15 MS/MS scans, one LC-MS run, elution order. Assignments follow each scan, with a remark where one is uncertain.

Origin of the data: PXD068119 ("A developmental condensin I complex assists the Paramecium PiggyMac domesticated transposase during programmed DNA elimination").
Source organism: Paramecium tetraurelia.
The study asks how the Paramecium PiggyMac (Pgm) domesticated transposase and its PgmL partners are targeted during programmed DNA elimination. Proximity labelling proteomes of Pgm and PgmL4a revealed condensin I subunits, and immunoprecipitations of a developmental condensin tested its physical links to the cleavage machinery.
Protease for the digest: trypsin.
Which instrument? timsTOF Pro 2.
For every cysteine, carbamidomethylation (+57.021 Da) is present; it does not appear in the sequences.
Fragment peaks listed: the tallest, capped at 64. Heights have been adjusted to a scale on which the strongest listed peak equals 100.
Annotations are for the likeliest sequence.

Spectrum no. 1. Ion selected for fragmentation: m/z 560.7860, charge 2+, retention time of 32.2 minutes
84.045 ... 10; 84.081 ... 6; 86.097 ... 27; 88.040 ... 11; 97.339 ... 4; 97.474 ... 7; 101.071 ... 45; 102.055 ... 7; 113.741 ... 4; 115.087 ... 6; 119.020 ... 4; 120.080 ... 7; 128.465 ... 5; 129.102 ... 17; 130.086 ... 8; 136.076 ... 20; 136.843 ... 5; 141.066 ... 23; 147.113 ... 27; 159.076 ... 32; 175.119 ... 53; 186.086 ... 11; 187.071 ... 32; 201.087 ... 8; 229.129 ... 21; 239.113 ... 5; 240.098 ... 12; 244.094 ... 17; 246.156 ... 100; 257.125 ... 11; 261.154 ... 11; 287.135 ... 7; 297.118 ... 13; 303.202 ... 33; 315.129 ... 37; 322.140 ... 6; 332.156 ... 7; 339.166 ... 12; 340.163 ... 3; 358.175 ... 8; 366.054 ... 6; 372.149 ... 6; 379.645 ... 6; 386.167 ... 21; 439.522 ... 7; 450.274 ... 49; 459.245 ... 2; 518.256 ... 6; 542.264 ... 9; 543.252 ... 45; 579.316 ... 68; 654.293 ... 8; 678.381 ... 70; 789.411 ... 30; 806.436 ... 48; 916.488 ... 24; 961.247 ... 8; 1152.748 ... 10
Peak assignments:
* 147.113 = y1 +K
* 303.202 = y3 +GV
* 450.274 = y4 +F
* 579.316 = y5 +E
* 678.381 = y6 +V
* 806.436 = y7 +Q
* 187.071 = b2 +AD
* 315.129 = b3 +Q
* 542.264 = b5 +QV
* 129.102 = y1-18
* 130.086 = y1-17
* 789.411 = y7-17
* 916.488 = y8-18
* 459.245 = y8-17^2
* 297.118 = b3-18
* 159.076 = a2
* 287.135 = a3
* 229.129 = internal QQ-28
* 244.094 = internal DQ
* 257.125 = internal QQ
* 372.149 = internal DQQ
* 84.045 = immonium E-18
* 84.081 = immonium K-17
* 88.040 = immonium D
* 101.071 = immonium Q
* 102.055 = immonium E
* 120.080 = immonium F
Candidates, best first: {"ADQQVEFGVK": "99%"}
PTMs: none; Chemical formula: C49H77N13O17; Calculated monoisotopic mass: 1119.5560 Da

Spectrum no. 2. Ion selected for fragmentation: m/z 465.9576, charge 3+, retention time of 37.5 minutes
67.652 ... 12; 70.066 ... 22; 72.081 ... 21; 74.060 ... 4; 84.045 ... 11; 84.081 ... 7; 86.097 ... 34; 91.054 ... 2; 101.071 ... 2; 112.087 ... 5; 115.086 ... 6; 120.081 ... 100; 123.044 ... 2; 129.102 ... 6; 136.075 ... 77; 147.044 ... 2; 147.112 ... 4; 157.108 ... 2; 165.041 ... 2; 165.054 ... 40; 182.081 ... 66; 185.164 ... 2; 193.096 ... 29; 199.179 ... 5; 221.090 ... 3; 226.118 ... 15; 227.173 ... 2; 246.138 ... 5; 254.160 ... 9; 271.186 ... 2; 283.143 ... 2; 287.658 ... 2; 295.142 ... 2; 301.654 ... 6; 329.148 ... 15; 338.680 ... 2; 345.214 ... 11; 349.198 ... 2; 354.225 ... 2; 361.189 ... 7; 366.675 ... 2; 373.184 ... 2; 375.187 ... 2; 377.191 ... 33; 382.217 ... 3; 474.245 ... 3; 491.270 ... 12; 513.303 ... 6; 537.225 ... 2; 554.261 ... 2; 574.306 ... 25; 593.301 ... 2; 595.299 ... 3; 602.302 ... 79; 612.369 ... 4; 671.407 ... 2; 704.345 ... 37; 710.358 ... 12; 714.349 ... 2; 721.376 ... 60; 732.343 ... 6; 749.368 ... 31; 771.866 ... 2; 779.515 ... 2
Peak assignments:
* 147.112 = y1 +K
* 74.060 = y1^2
* 345.214 = y3 +PT
* 671.407 = y6 +VQV
* 513.303 = b5
* 612.369 = b6 +V
* 129.102 = y1-18
* 354.225 = b7-18^2
* 70.066 = immonium P
* 72.081 = immonium V
* 84.045 = immonium Q-17
* 84.081 = immonium K-17
* 86.097 = immonium L/I
* 101.071 = immonium Q
Candidates, best first: {"KPTSVVLVQVPTK": "80%", "other": "20%"}

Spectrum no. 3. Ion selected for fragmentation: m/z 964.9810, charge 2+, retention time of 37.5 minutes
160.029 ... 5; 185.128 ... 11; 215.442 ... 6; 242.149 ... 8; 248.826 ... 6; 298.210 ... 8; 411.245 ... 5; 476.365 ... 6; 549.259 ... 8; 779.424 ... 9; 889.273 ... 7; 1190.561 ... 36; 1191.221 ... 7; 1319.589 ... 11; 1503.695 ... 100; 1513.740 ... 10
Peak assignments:
* 549.259 = y5
* 1190.561 = y11
* 1319.589 = y12 +E
* 1503.695 = y14 +PS
* 185.128 = b2 +IA
* 298.210 = b3 +I
* 242.149 = internal IQ
Candidates, best first: {"IAIQPSEPENTSINSNSK": "90%"}
PTMs: none; Chemical formula: C80H133N23O32; Calculated monoisotopic mass: 1927.9487 Da

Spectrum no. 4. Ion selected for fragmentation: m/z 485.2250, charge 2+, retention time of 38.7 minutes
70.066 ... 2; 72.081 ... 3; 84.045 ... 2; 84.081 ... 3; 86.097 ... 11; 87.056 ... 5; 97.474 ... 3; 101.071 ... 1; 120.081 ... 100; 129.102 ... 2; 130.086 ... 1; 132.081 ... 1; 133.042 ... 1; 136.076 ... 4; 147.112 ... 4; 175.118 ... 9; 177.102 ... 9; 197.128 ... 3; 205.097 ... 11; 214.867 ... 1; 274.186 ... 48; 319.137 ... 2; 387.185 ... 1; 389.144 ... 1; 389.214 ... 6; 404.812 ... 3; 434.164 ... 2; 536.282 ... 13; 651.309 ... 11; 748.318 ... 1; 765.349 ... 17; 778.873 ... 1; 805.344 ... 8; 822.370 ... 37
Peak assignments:
* 175.118 = y1 +R
* 274.186 = y2 +V
* 389.214 = y3 +D
* 536.282 = y4 +F
* 651.309 = y5 +D
* 765.349 = y6 +N
* 822.370 = y7 +G
* 205.097 = b2 +FG
* 319.137 = b3 +N
* 434.164 = b4 +D
* 748.318 = y6-17
* 805.344 = y7-17
* 177.102 = a2
* 72.081 = immonium V
* 87.056 = immonium N
* 120.081 = immonium F
Candidates, best first: {"FGNDFDVR": "99%"}
PTMs: none; Chemical formula: C43H60N12O14; Calculated monoisotopic mass: 968.4352 Da

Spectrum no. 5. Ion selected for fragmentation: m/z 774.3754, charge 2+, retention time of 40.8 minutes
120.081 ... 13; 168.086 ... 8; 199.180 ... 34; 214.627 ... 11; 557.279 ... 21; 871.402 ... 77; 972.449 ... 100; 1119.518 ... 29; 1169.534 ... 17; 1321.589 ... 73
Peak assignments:
* 557.279 = y6
* 871.402 = y9 +GEQ
* 972.449 = y10 +T
* 1119.518 = y11 +F
* 1321.589 = y13 +DS
* 199.180 = a2
* 120.081 = immonium F
Candidates, best first: {"ILDSFTGEQGGGNPR": "90%"}
PTMs: none; Chemical formula: C65H102N20O24; Calculated monoisotopic mass: 1546.7376 Da

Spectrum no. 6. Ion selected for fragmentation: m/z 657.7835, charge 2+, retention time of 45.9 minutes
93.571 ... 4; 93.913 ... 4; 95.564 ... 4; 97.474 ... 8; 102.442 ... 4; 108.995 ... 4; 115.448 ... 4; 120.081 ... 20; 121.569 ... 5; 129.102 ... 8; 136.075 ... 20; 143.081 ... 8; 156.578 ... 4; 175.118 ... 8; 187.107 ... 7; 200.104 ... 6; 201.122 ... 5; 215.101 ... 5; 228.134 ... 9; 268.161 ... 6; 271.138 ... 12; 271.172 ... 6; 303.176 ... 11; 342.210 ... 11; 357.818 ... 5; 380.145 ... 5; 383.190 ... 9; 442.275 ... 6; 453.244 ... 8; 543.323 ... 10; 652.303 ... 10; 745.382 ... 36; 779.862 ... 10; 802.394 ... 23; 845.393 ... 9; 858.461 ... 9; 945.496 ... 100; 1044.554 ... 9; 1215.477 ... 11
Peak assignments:
* 175.118 = y1 +R
* 303.176 = y3 +GA
* 652.303 = y6 +SFD
* 1215.477 = y11
* 215.101 = b2 +VD
* 187.107 = a2
* 120.081 = immonium F
Candidates, best first: {"VDGDFESFDGAR": "90%"}
PTMs: none; Chemical formula: C56H79N15O22; Calculated monoisotopic mass: 1313.5524 Da

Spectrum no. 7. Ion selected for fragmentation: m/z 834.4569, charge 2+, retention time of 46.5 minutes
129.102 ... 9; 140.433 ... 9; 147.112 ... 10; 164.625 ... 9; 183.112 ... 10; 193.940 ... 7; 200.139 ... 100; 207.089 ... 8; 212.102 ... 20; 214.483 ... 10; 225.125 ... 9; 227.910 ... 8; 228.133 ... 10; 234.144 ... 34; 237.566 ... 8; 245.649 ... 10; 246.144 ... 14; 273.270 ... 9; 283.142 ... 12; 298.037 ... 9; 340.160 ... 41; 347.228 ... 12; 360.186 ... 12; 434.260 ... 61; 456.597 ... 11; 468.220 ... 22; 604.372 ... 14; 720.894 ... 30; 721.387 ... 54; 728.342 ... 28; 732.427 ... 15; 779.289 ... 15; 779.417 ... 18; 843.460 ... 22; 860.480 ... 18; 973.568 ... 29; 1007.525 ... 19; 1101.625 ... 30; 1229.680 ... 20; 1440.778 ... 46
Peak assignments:
* 147.112 = y1 +K
* 234.144 = y2 +S
* 347.228 = y3 +L
* 434.260 = y4 +S
* 604.372 = y6 +GI
* 732.427 = y7 +Q
* 860.480 = y8 +Q
* 973.568 = y9 +L
* 1101.625 = y10 +Q
* 1229.680 = y11 +Q
* 1440.778 = y13 +PN
* 720.894 = y13^2
* 228.133 = b2 +NI
* 129.102 = y1-18
* 843.460 = y8-17
* 200.139 = a2
* 212.102 = internal PN
* 340.160 = internal PNQ
* 468.220 = internal PNQQ
Candidates, best first: {"NIPNQQLQQGISLSK": "99%"}
PTMs: none; Chemical formula: C71H122N22O24; Calculated monoisotopic mass: 1666.9002 Da

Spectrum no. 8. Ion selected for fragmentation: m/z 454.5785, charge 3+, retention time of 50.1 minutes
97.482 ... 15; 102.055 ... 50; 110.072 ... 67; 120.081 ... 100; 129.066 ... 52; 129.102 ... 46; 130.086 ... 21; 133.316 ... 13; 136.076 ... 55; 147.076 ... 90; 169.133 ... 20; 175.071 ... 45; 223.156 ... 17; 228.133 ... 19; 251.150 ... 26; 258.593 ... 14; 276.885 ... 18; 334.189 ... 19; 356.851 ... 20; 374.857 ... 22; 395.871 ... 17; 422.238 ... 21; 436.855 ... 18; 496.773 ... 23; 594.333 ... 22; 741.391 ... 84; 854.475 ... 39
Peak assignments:
* 422.238 = y4
* 741.391 = y7 +TAF
* 854.475 = y8 +L
* 594.333 = y11^2 +PVH
* 175.071 = b2 +SS
* 129.102 = y1-18
* 130.086 = y1-17
* 147.076 = a2
* 129.066 = internal AG
* 223.156 = internal HL-28
* 251.150 = internal HL
* 334.189 = internal PVH
* 110.072 = immonium H
* 120.081 = immonium F
Candidates, best first: {"SSPVHLTAFAGFK": "90%"}
PTMs: none; Chemical formula: C64H96N16O17; Calculated monoisotopic mass: 1360.7139 Da

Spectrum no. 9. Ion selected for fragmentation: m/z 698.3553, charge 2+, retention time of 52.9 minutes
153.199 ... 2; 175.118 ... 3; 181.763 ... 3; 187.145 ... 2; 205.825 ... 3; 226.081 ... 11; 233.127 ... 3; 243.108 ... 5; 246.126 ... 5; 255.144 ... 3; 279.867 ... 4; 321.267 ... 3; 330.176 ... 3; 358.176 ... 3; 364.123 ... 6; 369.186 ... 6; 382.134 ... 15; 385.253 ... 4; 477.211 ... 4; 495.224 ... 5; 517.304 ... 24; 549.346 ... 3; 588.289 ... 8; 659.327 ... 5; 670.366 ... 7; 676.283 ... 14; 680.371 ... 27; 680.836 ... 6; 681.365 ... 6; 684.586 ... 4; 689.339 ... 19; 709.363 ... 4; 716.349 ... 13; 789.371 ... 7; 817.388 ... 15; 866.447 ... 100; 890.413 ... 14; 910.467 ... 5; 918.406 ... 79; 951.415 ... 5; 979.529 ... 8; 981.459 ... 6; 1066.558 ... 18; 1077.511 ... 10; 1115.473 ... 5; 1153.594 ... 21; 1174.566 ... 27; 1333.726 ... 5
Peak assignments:
* 175.118 = y1 +R
* 517.304 = y5
* 680.371 = y6 +Y
* 866.447 = y7 +W
* 979.529 = y8 +I
* 1066.558 = y9 +S
* 1153.594 = y10 +S
* 243.108 = b2 +QN
* 226.081 = b2-17
* 918.406 = b8-18
* 689.339 = parent-18^2
Candidates, best first: {"QNSSIWYGATLR": "99%"}
PTMs: none; Chemical formula: C62H94N18O19; Calculated monoisotopic mass: 1394.6943 Da

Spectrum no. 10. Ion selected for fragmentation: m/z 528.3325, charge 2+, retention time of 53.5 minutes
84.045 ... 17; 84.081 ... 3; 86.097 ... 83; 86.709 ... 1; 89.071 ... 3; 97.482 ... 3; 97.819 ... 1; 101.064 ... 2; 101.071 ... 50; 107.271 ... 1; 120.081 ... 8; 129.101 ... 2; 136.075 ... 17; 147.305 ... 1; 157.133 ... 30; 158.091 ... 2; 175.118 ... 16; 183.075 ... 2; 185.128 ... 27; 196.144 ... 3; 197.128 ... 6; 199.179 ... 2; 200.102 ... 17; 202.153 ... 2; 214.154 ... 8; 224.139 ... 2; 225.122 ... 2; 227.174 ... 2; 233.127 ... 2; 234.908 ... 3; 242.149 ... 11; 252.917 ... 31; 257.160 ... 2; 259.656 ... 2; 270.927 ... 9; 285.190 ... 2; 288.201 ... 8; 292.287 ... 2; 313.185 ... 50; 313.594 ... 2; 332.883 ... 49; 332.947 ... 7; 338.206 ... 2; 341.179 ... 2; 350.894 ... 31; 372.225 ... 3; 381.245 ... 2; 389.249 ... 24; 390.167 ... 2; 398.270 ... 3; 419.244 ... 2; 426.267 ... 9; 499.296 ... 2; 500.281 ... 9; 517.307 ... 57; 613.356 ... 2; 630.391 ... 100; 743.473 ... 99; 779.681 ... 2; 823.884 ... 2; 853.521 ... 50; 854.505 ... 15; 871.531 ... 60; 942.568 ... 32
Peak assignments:
* 175.118 = y1 +R
* 288.201 = y2 +L
* 389.249 = y3 +T
* 517.307 = y4 +Q
* 630.391 = y5 +L
* 743.473 = y6 +L
* 871.531 = y7 +Q
* 942.568 = y8 +A
* 185.128 = b2 +LA
* 313.185 = b3 +Q
* 426.267 = b4 +L
* 158.091 = y1-17
* 372.225 = y3-17
* 499.296 = y4-18
* 500.281 = y4-17
* 853.521 = y7-18
* 854.505 = y7-17
* 157.133 = a2
* 285.190 = a3
* 199.179 = internal LL-28
* 200.102 = internal AQ
* 214.154 = internal QL-28
* 227.174 = internal LL
* 242.149 = internal QL
* 84.045 = immonium Q-17
* 86.097 = immonium L/I
* 101.071 = immonium Q
Candidates, best first: {"LAQLLQTLR": "99%"}
PTMs: none; Chemical formula: C47H86N14O13; Calculated monoisotopic mass: 1054.6499 Da

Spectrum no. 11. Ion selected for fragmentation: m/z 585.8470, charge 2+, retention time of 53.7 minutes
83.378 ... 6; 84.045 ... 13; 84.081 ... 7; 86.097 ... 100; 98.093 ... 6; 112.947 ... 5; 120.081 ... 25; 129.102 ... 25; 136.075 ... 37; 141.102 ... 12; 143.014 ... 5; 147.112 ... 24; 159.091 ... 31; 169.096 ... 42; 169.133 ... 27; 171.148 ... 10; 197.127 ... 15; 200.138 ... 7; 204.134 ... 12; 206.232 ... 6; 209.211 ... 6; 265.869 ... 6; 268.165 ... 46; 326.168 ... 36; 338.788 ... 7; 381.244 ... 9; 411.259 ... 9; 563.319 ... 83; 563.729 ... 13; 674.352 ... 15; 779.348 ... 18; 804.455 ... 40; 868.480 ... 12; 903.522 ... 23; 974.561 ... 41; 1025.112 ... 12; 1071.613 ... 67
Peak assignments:
* 147.112 = y1 +K
* 204.134 = y2 +G
* 563.319 = y5 +PYV
* 804.455 = y7 +LQ
* 903.522 = y8 +V
* 974.561 = y9 +A
* 1071.613 = y10 +P
* 197.127 = b2 +VP
* 268.165 = b3 +A
* 868.480 = b8
* 129.102 = y1-18
* 674.352 = y6-17
* 169.133 = a2
* 141.102 = internal PA-28
* 169.096 = internal PA
* 84.045 = immonium Q-17
* 84.081 = immonium K-17
* 86.097 = immonium L/I
* 136.075 = immonium Y
Candidates, best first: {"VPAVLQPYVGK": "99%"}
PTMs: none; Chemical formula: C56H91N13O14; Calculated monoisotopic mass: 1169.6808 Da

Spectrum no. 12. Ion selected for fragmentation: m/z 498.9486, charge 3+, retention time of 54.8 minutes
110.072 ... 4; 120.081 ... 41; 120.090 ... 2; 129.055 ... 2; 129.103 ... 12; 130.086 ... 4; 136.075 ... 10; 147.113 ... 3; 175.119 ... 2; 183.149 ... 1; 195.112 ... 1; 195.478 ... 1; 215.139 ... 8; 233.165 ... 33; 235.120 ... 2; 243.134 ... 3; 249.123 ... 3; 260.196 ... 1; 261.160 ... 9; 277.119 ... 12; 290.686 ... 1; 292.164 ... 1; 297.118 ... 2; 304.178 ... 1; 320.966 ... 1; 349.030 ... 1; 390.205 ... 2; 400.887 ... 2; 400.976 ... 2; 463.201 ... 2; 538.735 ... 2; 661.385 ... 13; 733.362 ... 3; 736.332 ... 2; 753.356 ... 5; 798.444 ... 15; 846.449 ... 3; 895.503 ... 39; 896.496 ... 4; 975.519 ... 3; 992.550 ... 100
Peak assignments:
* 147.113 = y1 +K
* 260.196 = y2 +L
* 661.385 = y6
* 798.444 = y7 +H
* 895.503 = y8 +P
* 992.550 = y9 +P
* 261.160 = b2 +LF
* 390.205 = b3 +E
* 129.103 = y1-18
* 130.086 = y1-17
* 975.519 = y9-17
* 233.165 = a2
* 195.112 = internal PP
* 215.139 = internal EL-28
* 235.120 = internal PH
* 243.134 = internal EL
* 249.123 = internal FE-28
* 277.119 = internal FE
* 110.072 = immonium H
* 120.081 = immonium F
Candidates, best first: {"LFELPPHSSINLK": "99%"}
PTMs: none; Chemical formula: C70H111N17O19; Calculated monoisotopic mass: 1493.8242 Da

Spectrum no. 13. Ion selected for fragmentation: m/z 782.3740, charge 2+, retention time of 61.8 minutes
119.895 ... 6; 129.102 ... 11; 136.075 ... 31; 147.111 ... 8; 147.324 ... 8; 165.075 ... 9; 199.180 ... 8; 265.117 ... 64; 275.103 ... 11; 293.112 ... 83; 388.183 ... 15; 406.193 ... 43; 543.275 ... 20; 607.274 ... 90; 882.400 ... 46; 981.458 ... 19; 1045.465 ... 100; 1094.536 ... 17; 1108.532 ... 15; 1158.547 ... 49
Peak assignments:
* 147.111 = y1 +K
* 607.274 = y5
* 882.400 = y7 +FQ
* 1045.465 = y8 +Y
* 1158.547 = y9 +I
* 293.112 = b2 +EY
* 406.193 = b3 +I
* 129.102 = y1-18
* 543.275 = y5-64
* 981.458 = y8-64
* 275.103 = b2-18
* 388.183 = b3-18
* 265.117 = a2
* 136.075 = immonium Y
Candidates, best first: {"EYIIYFQPM[Oxidation]ESK": "99%"}
PTMs: oxidation on M9; Chemical formula: C73H106N14O22S; Calculated monoisotopic mass: 1562.7327 Da

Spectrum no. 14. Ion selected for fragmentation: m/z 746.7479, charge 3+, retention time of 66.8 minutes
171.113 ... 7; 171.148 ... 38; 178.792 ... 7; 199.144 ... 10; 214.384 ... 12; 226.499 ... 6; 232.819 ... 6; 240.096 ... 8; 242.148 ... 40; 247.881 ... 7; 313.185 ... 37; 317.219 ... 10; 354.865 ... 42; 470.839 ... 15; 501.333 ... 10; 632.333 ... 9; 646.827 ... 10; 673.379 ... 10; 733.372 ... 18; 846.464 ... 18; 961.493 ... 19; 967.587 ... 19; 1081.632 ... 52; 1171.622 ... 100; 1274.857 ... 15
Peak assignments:
* 632.333 = y5
* 733.372 = y6 +T
* 846.464 = y7 +L
* 961.493 = y8 +D
* 1171.622 = y10 +PL
* 199.144 = b2 +VV
* 171.148 = a2
* 242.148 = internal QL
Candidates, best first: {"VVEQQLIEKPLDLTTLENR": "90%"}
PTMs: none; Chemical formula: C98H168N26O33; Calculated monoisotopic mass: 2237.2267 Da

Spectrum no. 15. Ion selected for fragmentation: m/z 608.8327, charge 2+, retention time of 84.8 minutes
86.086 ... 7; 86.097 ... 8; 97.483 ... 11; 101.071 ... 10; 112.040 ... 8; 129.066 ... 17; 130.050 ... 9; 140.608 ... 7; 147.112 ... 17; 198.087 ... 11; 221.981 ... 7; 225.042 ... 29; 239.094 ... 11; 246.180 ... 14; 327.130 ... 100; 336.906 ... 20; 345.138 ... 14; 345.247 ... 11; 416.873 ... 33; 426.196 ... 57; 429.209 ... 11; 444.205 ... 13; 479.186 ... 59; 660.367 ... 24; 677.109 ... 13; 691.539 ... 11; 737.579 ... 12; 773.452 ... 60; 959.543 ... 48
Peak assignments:
* 147.112 = y1 +K
* 246.180 = y2 +V
* 345.247 = y3 +V
* 660.367 = y5 +WE
* 773.452 = y6 +L
* 959.543 = y8 +SV
* 130.050 = b1 +[Acetyl]-S
* 345.138 = b3 +QS
* 444.205 = b4 +V
* 327.130 = b3-18
* 426.196 = b4-18
* 429.209 = internal LWE
* 86.097 = immonium L/I
* 101.071 = immonium Q
Candidates, best first: {"[Acetyl]-SQSVLWEVVK": "99%"}
PTMs: acetylation on the N-terminus; Chemical formula: C56H89N13O17; Calculated monoisotopic mass: 1215.6499 Da